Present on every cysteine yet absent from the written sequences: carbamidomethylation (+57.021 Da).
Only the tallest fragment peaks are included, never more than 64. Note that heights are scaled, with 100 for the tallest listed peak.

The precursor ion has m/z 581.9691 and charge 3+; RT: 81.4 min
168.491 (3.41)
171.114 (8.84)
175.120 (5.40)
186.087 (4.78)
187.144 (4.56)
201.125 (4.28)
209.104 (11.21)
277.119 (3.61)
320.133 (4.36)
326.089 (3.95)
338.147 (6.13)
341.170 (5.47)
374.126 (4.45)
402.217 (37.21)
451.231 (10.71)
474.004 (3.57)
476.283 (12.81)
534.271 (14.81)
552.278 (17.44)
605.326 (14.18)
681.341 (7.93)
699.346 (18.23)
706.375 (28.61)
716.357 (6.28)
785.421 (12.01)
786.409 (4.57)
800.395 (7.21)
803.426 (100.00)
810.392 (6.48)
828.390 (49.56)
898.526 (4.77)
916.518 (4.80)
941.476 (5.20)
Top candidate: HAEITFELPTESTIR, almost certain
Molecular formula: C77H122N20O26
Mass error: +0.9 ppm
Backbone bonds with an ion: 11 of 14
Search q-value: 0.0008
Source protein: Vitellogenin domain-containing protein (RvY_01091-1, A0A1D1UL60)
Organism: Ramazzottius varieornatus
Cleavage: one end was not made by the enzyme
Order taken from the database: H1-A2, S12-I14
Annotated peaks: 175.120 [y1], 476.283 [y4], 605.326 [y5], 706.375 [y6], 803.426 [y7], 402.217 [y7²⁺], 916.518 [y8], 209.104 [b2], 338.147 [b3], 451.231 [b4], 552.278 [b5], 699.346 [b6], 828.390 [b7], 941.476 [b8], 785.421 [y7-H2O], 320.133 [b3-H2O], 534.271 [b5-H2O], 681.341 [b6-H2O], 341.170 [b6-H2O²⁺], 800.395 [a7], 277.119 [internal FE]

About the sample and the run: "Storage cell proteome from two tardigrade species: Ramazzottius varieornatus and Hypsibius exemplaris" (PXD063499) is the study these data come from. Organisms in this study: Ramazzottius varieornatus and Hypsibius exemplaris. Experimental condition: material: storage cells; treatment: starved 48 h. Digested with trypsin. Mass spectrometer Orbitrap Exploris 480, fragmentation HCD.